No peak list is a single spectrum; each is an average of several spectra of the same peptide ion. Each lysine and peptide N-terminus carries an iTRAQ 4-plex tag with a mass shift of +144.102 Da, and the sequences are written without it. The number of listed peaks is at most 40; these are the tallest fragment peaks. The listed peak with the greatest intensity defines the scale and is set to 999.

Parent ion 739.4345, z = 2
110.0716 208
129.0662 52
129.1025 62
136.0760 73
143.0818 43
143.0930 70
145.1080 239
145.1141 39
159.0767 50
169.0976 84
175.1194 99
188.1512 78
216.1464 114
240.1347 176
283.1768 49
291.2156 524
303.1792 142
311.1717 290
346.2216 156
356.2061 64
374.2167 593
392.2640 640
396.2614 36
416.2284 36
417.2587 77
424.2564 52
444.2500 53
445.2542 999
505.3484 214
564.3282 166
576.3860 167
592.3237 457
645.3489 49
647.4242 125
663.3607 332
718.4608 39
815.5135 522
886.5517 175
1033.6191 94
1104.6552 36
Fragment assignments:
m/z 445.2542: b4
m/z 392.2640: y2
m/z 374.2167: b3
m/z 291.2156: y1
m/z 815.5135: y7
m/z 592.3237: b5
m/z 663.3607: b6
m/z 311.1717: APAA internal
m/z 145.1080: tag ion
m/z 505.3484: y3
m/z 240.1347: APA internal
m/z 886.5517: y8
m/z 576.3860: y4
m/z 564.3282: a5
m/z 346.2216: a3
m/z 303.1792: b2
m/z 647.4242: y5
m/z 216.1464: b1
m/z 1033.6191: y9
m/z 169.0976: AP internal
m/z 188.1512: a1
m/z 417.2587: a4
m/z 356.2061: b3-18
m/z 424.2564: PAAAI internal
m/z 159.0767: SA internal
m/z 645.3489: b6-18
m/z 143.0818: AA internal
m/z 718.4608: y6
m/z 1104.6552: y10
Possible identities:
1. ASAAFAPAAAITK (99%)
Modified residues: only the fixed ones
Formula: C62[13C]6H112N16[15N]2O18
Calculated mass: 1476.8544 Da
Cleavages seen: 12 of 12

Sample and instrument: Sample organism: Plasmodium falciparum. Peptide fragmentation: HCD.